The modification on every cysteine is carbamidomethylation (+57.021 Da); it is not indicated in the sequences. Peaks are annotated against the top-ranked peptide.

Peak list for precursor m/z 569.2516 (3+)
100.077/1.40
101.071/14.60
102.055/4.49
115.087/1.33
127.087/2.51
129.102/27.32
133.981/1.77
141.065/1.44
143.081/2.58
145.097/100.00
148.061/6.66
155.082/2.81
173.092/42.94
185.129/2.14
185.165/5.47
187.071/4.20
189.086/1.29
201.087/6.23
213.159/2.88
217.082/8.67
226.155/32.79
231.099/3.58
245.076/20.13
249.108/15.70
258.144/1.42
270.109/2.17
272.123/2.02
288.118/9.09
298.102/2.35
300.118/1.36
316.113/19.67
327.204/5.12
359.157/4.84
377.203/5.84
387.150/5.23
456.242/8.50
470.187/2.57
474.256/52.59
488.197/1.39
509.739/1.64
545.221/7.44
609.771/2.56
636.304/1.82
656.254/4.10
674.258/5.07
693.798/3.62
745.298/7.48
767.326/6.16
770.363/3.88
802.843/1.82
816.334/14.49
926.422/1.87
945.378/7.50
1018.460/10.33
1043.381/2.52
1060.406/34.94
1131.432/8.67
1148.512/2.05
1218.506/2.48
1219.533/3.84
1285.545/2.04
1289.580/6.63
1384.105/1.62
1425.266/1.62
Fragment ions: y1 (148.06) | y2 (249.11) | y3 (377.20) | y4 (474.26) | y9 (1018.46) | y9^2+ (509.74) | y11^2+ (609.77) | y12 (1289.58) | y14^2+ (767.33) | y15^2+ (802.84) | b2 (173.09) | b3 (288.12) | b5 (488.20) | b8 (745.30) | y2-H2O (231.10) | y4-H2O (456.24) | b2-H2O (155.08) | b3-H2O (270.11) | b5-H2O (470.19) | a2 (145.10) | int AA-CO (115.09) | int AA (143.08) | int AD (187.07) | int EA (201.09) | int DE-CO (217.08) | int PK (226.16) | int DE (245.08) | int EK (258.14) | int EAA (272.12) | int ADE-H2O (298.10) | int ADE (316.11) | int PKT (327.20) | int KDD (359.16) | int ADEA (387.15) | imm. E (102.06)
Possible sequences:
  TADEAAEGEKDDPKTE	very high, 99%
Formula: C68H108N18O33; Monoisotopic mass: 1704.7326 Da; Explained intensity: 71%; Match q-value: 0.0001; Order taken from the database: A6-E7, E9-D12

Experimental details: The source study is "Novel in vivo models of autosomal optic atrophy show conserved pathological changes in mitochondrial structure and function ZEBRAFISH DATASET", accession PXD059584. Biological source: Danio rerio. Proteolytic enzyme: trypsin. Recorded on Q Exactive. Where isotope peaks gave a fragment's charge, it was converted to its singly charged m/z.